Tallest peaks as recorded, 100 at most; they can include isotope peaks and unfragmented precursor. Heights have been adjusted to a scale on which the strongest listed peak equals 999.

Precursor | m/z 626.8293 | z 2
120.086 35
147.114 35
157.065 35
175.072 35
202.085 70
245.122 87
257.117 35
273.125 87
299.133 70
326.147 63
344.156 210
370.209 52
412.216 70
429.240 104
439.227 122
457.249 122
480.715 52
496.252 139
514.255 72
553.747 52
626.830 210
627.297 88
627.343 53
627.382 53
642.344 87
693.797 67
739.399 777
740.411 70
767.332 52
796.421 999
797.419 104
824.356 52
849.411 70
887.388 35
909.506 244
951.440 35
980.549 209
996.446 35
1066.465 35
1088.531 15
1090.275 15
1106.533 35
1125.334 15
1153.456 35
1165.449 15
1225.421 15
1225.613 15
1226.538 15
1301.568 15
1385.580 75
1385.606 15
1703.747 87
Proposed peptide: SGGAALGPPPSDVK, probability 99%
PTMs: none
Calculated mass: 1251.6459 Da
Mass error: -1.5 ppm
Cleavages seen: 7 of 13
Source protein: Sucrose transport protein (CEY00_Acc05158, A0A2R6RP87)
Residues: 386-399
Measured neutral mass: 1251.644 Da
Order not fixed by the main ion series: S1-G3, P9-V13
Labelled peaks:
- 147.114: y1
- 202.085: b3
- 273.125: b4
- 326.147: b5-H2O
- 344.156: b5
- 370.209: y7++
- 439.227: b6-H2O
- 457.249: b6
- 496.252: b7-H2O
- 514.255: b7
- 626.830: prec++
- 642.344: y6
- 739.399: y7
- 796.421: y8
- 797.419: y8 iso1
- 909.506: y9
- 980.549: y10
- 1088.531: b13-H2O
- 1106.533: b13

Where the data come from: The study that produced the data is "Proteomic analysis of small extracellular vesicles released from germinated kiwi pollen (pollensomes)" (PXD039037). The sample was taken from Actinidia chinensis. The sample: material: extracellular vesicles from pollen; treatment: germinated pollen; medium: germination medium (10% sucrose, boric acid, calcium nitrate). Proteolysis was carried out with trypsin. Note that the instrument was TripleTOF 6600.